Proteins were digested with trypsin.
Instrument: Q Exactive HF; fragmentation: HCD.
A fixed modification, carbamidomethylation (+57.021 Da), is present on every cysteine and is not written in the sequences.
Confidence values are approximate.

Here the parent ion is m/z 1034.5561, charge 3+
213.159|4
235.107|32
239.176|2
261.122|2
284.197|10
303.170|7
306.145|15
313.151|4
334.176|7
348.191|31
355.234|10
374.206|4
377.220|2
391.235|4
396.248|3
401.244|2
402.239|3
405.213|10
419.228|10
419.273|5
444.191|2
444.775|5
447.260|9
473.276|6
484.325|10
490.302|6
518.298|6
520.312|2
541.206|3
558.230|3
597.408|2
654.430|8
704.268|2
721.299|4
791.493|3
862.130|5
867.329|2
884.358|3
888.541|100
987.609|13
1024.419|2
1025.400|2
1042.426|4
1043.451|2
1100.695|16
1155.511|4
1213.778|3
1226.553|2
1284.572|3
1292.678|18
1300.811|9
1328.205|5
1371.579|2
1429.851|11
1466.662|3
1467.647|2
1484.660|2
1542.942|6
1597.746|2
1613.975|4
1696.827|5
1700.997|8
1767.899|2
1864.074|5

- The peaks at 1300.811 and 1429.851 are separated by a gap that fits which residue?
  A gap of 129.040 fits glutamate (E), residue mass 129.043.

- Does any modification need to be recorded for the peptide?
  None.

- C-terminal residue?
  Arginine, i.e. R.

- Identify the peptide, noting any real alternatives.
  YALVAPSGAMNYYSAIESILVPHGLPVIR
Estimated probability: 0.99

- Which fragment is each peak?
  [(213.159, "internal LV"), (235.107, "b2"), (284.197, "internal ALV"), (313.151, "internal APSG"), (348.191, "b3"), (355.234, "internal ALVA"), (396.248, "y7 2+"), (444.191, "internal PSGAM"), (444.775, "y8 2+"), (447.260, "b4"), (484.325, "y4"), (490.302, "a5"), (518.298, "b5"), (558.230, "internal PSGAMN"), (597.408, "y5"), (654.430, "y6"), (791.493, "y7"), (888.541, "y8"), (987.609, "y9"), (1100.695, "y10"), (1213.778, "y11"), (1292.678, "y24 2+"), (1300.811, "y12"), (1328.205, "y25 2+"), (1429.851, "y13"), (1542.942, "y14"), (1613.975, "y15"), (1700.997, "y16"), (1864.074, "y17")]

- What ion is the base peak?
  m/z 888.541 is y8: the last 8 residues (PHGLPVIR), charge 1+.

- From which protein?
  Eukaryotic translation initiation factor 6 (EIF6, A0A132NNS4), residues 24 to 52.

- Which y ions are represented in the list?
  y4, y5, y6, y7, y8, y9, y10, y11, y12, y13, y14, y15, y16, y17, y24 and y25.

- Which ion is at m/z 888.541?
  m/z 888.541 represents y8, namely the last 8 residues (PHGLPVIR), charge 1+.